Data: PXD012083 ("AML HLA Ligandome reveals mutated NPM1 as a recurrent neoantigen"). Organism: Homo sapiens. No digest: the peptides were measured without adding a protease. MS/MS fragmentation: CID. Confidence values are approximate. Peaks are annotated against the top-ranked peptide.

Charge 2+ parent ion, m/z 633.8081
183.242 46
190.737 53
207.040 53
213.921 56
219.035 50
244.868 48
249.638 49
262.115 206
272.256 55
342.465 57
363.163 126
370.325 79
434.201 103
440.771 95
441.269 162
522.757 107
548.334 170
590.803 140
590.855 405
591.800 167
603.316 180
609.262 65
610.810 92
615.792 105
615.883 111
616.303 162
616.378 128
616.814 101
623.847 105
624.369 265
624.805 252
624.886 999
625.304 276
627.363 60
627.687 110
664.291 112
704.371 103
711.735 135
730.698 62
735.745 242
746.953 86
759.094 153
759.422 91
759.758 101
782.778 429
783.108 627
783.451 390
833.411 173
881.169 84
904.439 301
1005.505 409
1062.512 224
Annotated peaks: 262.115 y2+, 363.163 y3+, 434.201 y4+, 522.757 b10-H2O++, 603.316 b5+, 624.805 precursor-H2O++, 625.304 precursor-NH3++, 664.291 y6+, 704.371 b6+, 833.411 b7+, 904.439 b8+, 1005.505 b9+, 1062.512 b10+
Best hit: RELGFTEATGW
How sure: almost certain, 99%
Formula: C57H83N15O18
Precursor error: -1.9 ppm
Backbone bonds with an ion: 6 of 10
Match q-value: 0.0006
From protein: Lysyl oxidase homolog 3 (LOXL3, P58215)
Location: 84-94
Measured neutral mass: 1265.602 Da
Order not fixed by the main ion series: R1-F5